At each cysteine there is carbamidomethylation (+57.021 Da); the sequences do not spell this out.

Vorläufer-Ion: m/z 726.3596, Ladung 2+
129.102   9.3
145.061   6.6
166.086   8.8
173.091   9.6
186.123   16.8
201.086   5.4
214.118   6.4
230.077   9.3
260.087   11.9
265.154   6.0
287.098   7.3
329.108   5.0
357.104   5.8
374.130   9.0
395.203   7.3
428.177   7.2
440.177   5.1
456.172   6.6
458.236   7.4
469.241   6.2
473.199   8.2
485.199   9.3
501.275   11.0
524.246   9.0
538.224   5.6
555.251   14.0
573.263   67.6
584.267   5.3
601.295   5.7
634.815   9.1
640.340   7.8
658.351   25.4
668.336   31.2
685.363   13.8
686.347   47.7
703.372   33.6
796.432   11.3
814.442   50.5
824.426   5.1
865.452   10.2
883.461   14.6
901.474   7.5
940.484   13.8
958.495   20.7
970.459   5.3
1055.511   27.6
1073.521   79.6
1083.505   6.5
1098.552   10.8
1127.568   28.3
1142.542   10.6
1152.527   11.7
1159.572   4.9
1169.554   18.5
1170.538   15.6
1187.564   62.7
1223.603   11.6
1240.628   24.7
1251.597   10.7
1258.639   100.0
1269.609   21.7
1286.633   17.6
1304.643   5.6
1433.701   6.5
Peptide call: EATRDIKSGDNVF
Assignment confidence: 0.99
Modified residues: none; Formula: C61H98N18O23; Precursor mass error: -0.4 ppm; Share of listed intensity explained: 71%; Bonds covered: 10 of 12; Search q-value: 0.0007; Protein match: Acetyl-CoA hydrolase (acer-1, Q18599); Location: 45-57; Species: Caenorhabditis elegans; Cleavage: one end was not made by the enzyme; Order taken from the database: E1-A2, T3-R4
Identified fragments:
129.102   9.3 <?>
145.061   6.6 <internal-SG>
166.086   8.8 <y1>
173.091   9.6 <a2>
186.123   16.8 <internal-NV-CO>
201.086   5.4 <b2>
214.118   6.4 <internal-NV>
230.077   9.3 <internal-DN>
260.087   11.9 <internal-SGD>
265.154   6.0 <y2>
287.098   7.3 <internal-GDN>
329.108   5.0 <?>
357.104   5.8 <?>
374.130   9.0 <internal-SGDN>
395.203   7.3 <?>
428.177   7.2 <?>
440.177   5.1 <?>
456.172   6.6 <?>
458.236   7.4 <b4>
469.241   6.2 <?>
473.199   8.2 <?>
485.199   9.3 <?>
501.275   11.0 <?>
524.246   9.0 <?>
538.224   5.6 <?>
555.251   14.0 <b5-H2O>
573.263   67.6 <b5>
584.267   5.3 <?>
601.295   5.7 <?>
634.815   9.1 <b12-H2O^2>
640.340   7.8 <?>
658.351   25.4 <a6>
668.336   31.2 <b6-H2O>
685.363   13.8 <?>
686.347   47.7 <b6>
703.372   33.6 <?>
796.432   11.3 <b7-H2O>
814.442   50.5 <b7>
824.426   5.1 <?>
865.452   10.2 <?>
883.461   14.6 <b8-H2O>
901.474   7.5 <b8>
940.484   13.8 <b9-H2O>
958.495   20.7 <b9>
970.459   5.3 <?>
1055.511   27.6 <b10-H2O>
1073.521   79.6 <b10>
1083.505   6.5 <?>
1098.552   10.8 <?>
1127.568   28.3 <?>
1142.542   10.6 <?>
1152.527   11.7 <?>
1159.572   4.9 <a11>
1169.554   18.5 <b11-H2O>
1170.538   15.6 <b11-NH3>
1187.564   62.7 <b11>
1223.603   11.6 <?>
1240.628   24.7 <?>
1251.597   10.7 <?>
1258.639   100.0 <a12>
1269.609   21.7 <b12-NH3>
1286.633   17.6 <b12>
1304.643   5.6 <?>
1433.701   6.5 <?>

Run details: Sample origin: Caenorhabditis elegans. Sample details: strain: syp-4::ha(ie29); gfp::cosa-1(meIs8); genotype: HA-tagged SYP-4, GFP-tagged COSA-1; material: meiotic nuclei from germline; time: young adult (48 hours after L1); medium: peptone-enriched nematode growth medium with E. coli OP50; treatment: bait: anti-HA antibody (SYP-4::HA); extract: anti-HA immunoprecipitation, in-gel digestion. The peptides come from proteins digested with chymotrypsin.